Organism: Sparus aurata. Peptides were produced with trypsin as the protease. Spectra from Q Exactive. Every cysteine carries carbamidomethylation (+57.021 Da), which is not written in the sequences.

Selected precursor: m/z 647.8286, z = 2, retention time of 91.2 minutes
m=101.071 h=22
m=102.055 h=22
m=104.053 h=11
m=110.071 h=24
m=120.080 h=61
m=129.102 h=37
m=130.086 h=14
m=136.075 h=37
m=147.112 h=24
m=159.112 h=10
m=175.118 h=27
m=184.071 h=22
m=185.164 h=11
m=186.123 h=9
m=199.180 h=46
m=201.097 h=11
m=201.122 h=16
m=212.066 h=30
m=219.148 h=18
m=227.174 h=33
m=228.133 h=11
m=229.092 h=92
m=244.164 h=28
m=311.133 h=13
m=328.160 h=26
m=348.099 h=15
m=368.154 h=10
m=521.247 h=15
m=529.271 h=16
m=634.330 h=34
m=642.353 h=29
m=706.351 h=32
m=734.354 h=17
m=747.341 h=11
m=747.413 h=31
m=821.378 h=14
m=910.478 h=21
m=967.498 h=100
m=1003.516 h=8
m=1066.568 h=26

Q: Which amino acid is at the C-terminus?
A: Arginine, i.e. R.

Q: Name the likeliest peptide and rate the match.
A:
- NNVGYILNMTR: 0.90

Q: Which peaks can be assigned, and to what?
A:
imm M 104.053
imm Y 136.075
y1 175.118
internal IL-CO 199.180
a2 201.097
b2-NH3 212.066
internal IL 227.174
internal LN 228.133
b2 229.092
b3-NH3 311.133
b3 328.160
b4-NH3 368.154
y4 521.247
y5 634.330
y6 747.413
y7 910.478
y8 967.498
y9 1066.568